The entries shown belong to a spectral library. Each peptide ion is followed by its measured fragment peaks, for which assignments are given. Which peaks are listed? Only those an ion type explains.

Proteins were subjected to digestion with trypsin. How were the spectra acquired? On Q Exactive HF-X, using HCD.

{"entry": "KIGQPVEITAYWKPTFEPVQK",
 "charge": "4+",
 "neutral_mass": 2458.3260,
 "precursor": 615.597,
 "peakList": {"101.073": [136, "immonium Q"], "102.057": [146, "immonium E"], "120.083": [207, "immonium F"], "129.104": [732, "y1-H2O"], "136.078": [334, "immonium Y"], "145.099": [318, "int(TA-CO)"], "147.115": [177, "y1"], "159.094": [369, "immonium W"], "169.136": [314, "int(PV-CO)"], "173.095": [267, "int(TA)"], "187.147": [87, "int(IT-CO)"], "197.131": [231, "int(PV)"], "215.142": [211, "int(IT)"], "243.136": [92, "int(EI)"], "257.165": [82, "y2-H2O"], "258.148": [142, "y2-NH3"], "262.667": [81, "b5(2+)"], "275.175": [129, "y2"], "315.186": [276, "int(WK)"], "322.159": [123, "int(YW-CO)"], "325.192": [114, "int(QPV)"], "326.175": [285, "int(PVE)"], "336.160": [140, "int(TAY)"], "350.155": [190, "int(YW)"], "376.723": [78, "b7(2+)"], "410.246": [273, "b4-NH3"], "427.273": [524, "b4"], "439.265": [84, "int(PVEI)"], "471.300": [479, "y4"], "524.326": [143, "b5"], "537.310": [147, "y9(2+)"], "600.347": [133, "y5"], "623.397": [205, "b6"], "711.884": [234, "y11(2+)"], "752.440": [557, "b7"], "797.928": [327, "y13(2+)"], "865.528": [155, "b8"], "918.992": [154, "y15(2+)"], "945.517": [999, "y8"], "1073.612": [152, "y9"]}}
Confidence: high, 99%

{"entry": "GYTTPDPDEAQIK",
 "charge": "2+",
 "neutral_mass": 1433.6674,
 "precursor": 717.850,
 "peakList": {"129.104": [199, "y1-H2O"], "130.088": [78, "y1-NH3"], "136.078": [136, "immonium Y"], "147.115": [183, "y1"], "185.095": [427, "int(PD-CO)"], "193.100": [351, "a2"], "203.106": [83, "int(TT)"], "213.090": [165, "int(PD)"], "221.095": [295, "b2"], "260.201": [72, "y2"], "304.134": [328, "b3-H2O"], "322.145": [193, "b3"], "400.717": [88, "y7(2+)"], "405.183": [510, "b4-H2O"], "459.297": [85, "y4"], "506.759": [320, "y9(2+)"], "557.282": [146, "y10(2+)"], "588.342": [73, "y5"], "800.426": [673, "y7"], "915.454": [82, "y8"], "1012.508": [999, "y9"], "1113.559": [113, "y10"]}}
Confidence: high, 99%